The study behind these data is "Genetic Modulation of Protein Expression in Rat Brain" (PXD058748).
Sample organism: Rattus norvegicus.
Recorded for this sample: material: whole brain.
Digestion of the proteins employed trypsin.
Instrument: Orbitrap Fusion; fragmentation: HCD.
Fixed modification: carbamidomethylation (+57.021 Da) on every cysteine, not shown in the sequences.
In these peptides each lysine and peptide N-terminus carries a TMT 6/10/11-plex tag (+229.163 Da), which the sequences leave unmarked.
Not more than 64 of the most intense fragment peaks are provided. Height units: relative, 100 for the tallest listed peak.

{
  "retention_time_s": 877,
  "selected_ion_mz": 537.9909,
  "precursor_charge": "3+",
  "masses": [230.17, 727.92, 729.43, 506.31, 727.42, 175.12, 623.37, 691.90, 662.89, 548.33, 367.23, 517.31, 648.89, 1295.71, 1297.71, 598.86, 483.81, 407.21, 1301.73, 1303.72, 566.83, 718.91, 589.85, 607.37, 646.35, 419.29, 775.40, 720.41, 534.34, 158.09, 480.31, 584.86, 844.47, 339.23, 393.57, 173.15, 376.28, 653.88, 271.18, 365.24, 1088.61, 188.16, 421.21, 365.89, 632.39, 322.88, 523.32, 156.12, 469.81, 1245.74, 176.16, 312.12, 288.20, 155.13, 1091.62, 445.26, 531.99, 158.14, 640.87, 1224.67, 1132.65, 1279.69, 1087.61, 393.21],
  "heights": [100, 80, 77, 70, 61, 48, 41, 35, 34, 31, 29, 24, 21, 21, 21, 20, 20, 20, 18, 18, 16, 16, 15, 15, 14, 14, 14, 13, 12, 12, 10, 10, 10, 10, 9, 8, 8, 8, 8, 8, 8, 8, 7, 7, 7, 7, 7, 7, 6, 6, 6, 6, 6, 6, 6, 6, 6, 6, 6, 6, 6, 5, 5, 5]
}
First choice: HLKEETQLR, probability 99%
Formula: C65[13C]8H124N18[15N]2O20 | Calculated mass: 1610.9510 Da | Bonds covered: 8 of 8 | Stretches of unproven order: none
Fragment ions: tag ion at 230.17, y1 at 175.12, y8++ at 623.37, b7++ at 662.89, b5++ at 548.33, b1 at 367.23, y4 at 517.31, b6++ at 598.86, b4++ at 483.81, y7++ at 566.83, b6-H2O++ at 589.85, y5 at 646.35, b3++ at 419.29, y6 at 775.40, y1-NH3 at 158.09, b2 at 480.31, a1 at 339.23, b7-H2O++ at 653.88, y2-NH3 at 271.18, y8 at 1245.74, y2 at 288.20, prec-H2O+++ at 531.99, y7 at 1132.65